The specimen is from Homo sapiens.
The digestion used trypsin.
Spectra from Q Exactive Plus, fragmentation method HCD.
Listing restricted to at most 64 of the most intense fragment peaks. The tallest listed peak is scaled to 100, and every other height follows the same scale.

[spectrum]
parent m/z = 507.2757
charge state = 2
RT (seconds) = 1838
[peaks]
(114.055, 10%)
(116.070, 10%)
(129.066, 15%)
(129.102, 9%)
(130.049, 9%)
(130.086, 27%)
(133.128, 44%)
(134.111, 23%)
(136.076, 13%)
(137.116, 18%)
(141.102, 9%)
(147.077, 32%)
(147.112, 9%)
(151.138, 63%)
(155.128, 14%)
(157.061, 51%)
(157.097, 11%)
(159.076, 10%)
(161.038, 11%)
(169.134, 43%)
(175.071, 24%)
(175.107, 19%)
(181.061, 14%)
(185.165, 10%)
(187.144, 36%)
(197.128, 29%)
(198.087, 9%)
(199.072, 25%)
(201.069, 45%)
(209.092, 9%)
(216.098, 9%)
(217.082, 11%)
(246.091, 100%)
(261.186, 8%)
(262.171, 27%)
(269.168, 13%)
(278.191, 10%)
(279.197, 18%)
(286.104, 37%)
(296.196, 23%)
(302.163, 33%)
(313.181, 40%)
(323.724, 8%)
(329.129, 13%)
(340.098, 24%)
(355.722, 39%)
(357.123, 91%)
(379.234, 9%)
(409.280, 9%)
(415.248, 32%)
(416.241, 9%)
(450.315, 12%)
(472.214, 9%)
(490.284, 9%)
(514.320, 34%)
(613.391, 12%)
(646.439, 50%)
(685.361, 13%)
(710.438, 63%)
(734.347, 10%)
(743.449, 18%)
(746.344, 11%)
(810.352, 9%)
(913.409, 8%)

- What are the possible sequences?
  SSEPVVIM[+15.9949]K[+8.0142] (high)

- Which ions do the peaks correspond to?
  155.128 [y1], 302.163 [y2], 415.248 [y3], 514.320 [y4], 613.391 [y5], 710.438 [y6], 355.722 [y6++], 175.071 [b2], 137.116 [y1-H2O], 450.315 [y4-CH4SO], 646.439 [y6-CH4SO], 323.724 [y6-CH4SO++], 157.061 [b2-H2O], 286.104 [b3-H2O], 147.077 [a2], 296.196 [PVV internal], 409.280 [PVVI internal]

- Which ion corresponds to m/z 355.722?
  The signal at m/z 355.722 is annotated y6++: the last 6 residues (PVVIMK), charge 2+.

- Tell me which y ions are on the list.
  y1, y2, y3, y4, y5 and y6.